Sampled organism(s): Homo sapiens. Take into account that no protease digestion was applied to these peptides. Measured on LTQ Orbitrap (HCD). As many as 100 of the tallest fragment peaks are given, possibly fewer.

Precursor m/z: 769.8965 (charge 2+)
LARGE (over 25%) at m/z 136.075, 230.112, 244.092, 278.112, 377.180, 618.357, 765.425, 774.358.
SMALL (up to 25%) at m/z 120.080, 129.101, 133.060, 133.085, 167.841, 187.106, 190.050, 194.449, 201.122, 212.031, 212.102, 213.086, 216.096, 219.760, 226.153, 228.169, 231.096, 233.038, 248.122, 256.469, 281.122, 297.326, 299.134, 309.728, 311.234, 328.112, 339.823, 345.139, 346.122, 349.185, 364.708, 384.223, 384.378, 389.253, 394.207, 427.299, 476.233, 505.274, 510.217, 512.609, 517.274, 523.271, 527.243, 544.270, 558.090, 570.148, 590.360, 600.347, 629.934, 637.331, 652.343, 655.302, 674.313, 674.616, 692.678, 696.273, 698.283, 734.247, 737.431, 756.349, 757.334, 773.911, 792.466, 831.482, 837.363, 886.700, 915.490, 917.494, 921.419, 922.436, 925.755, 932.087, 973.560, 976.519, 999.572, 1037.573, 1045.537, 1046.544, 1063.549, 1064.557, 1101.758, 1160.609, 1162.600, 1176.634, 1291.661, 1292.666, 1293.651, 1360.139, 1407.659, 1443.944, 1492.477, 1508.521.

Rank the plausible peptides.
GGYVKLFPNSLDQT
Reliability: very strong

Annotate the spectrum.
120.080 -> Imm-F; 136.075 -> Imm-Y; 201.122 -> int SL; 212.102 -> int PN; 216.096 -> int DQ-28; 228.169 -> int VK; 230.112 -> y2-18; 231.096 -> y2-17; 244.092 -> int DQ; 248.122 -> y2; 278.112 -> b3; 281.122 -> int PNS-18; 299.134 -> int PNS; 345.139 -> y3-18; 346.122 -> y3-17; 349.185 -> a4; 377.180 -> b4; 389.253 -> int KLF; 476.233 -> y4; 505.274 -> b5; 523.271 -> b10-18^2+; 527.243 -> int PNSLD; 590.360 -> a6; 600.347 -> b6-18; 618.357 -> b6; 637.331 -> b12-18^2+; 655.302 -> int PNSLDQ; 737.431 -> a7; 756.349 -> y7-18; 757.334 -> y7-17; 765.425 -> b7; 774.358 -> y7; 921.419 -> y8; 922.436 -> y8 13C; 976.519 -> b9; 1045.537 -> b10-18; 1046.544 -> b10-18 13C; 1063.549 -> b10; 1064.557 -> b10 13C; 1162.600 -> y10; 1176.634 -> b11; 1291.661 -> b12; 1292.666 -> b12 13C; 1293.651 -> b12 13C2

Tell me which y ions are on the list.
y2, y4, y7, y8 and y10.